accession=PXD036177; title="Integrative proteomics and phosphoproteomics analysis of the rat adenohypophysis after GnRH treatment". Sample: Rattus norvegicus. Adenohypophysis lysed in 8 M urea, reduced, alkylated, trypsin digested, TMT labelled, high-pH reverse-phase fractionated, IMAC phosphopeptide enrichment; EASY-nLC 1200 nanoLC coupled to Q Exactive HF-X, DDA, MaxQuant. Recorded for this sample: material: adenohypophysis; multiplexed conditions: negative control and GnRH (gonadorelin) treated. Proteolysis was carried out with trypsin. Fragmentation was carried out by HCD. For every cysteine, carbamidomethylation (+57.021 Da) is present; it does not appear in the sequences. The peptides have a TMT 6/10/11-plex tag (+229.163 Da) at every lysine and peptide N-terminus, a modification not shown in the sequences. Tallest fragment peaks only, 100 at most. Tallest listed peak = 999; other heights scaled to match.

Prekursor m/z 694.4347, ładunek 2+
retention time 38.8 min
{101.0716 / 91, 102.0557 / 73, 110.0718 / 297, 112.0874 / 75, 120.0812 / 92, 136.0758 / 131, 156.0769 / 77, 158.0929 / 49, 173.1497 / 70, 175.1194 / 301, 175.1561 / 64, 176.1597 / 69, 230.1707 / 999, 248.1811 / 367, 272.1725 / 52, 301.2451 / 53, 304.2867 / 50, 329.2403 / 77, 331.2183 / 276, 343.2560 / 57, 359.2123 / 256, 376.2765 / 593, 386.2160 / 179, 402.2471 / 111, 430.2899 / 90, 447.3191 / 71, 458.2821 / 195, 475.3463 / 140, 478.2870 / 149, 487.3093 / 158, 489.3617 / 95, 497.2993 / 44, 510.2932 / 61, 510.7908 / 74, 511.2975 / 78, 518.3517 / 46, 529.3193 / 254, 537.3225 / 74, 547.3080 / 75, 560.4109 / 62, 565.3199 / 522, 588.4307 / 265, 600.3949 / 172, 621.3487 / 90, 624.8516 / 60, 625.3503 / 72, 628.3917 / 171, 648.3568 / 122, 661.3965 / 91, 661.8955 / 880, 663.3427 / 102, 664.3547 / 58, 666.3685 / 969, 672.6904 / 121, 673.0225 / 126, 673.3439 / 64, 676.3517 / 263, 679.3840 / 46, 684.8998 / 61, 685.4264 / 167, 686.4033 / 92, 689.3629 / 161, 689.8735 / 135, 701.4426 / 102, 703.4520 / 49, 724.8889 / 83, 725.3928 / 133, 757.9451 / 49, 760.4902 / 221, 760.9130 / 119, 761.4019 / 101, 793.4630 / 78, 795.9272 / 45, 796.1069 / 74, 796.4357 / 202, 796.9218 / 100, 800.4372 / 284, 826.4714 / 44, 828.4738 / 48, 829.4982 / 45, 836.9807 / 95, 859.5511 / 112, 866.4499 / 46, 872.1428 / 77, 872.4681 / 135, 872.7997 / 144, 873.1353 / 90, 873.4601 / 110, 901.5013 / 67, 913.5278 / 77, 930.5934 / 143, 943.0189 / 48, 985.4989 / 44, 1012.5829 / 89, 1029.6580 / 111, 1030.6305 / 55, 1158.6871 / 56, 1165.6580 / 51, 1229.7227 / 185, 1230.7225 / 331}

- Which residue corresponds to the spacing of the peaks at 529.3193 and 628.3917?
  The gap equals 99.0724 and corresponds to valine (V), which has a residue mass of 99.0684.

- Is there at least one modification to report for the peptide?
  Nope.

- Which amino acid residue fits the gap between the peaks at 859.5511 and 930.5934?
  It works out to 71.0423, which fits alanine (A) (residue mass 71.0371).

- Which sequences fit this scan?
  {"EVAVGDIVK": "99%"}

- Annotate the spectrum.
  102.0557 = imm. E, 230.1707 = whole tag, 331.2183 = a1+, 359.2123 = b1+, 376.2765 = y1+, 430.2899 = a2+, 458.2821 = b2+, 475.3463 = y2+, 529.3193 = b3+, 588.4307 = y3+, 600.3949 = a4+, 628.3917 = b4+, 685.4264 = p-H2O++, 703.4520 = y4+, 760.4902 = y5+, 800.4372 = b6+, 859.5511 = y6+, 913.5278 = b7+, 930.5934 = y7+, 1012.5829 = b8+, 1029.6580 = y8+

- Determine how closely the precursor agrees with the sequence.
  A theoretical m/z of 694.4317 puts the error at +4.3 ppm.

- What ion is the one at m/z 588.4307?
  Identity of m/z 588.4307: y3+ - the last 3 residues (IVK), charge 1+.

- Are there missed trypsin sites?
  It has none.

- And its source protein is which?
  Phospholipid-transporting ATPase (Atp8a2, A0A8I5ZQP3), residues 169 to 177; number of other genes with the same peptide: 1.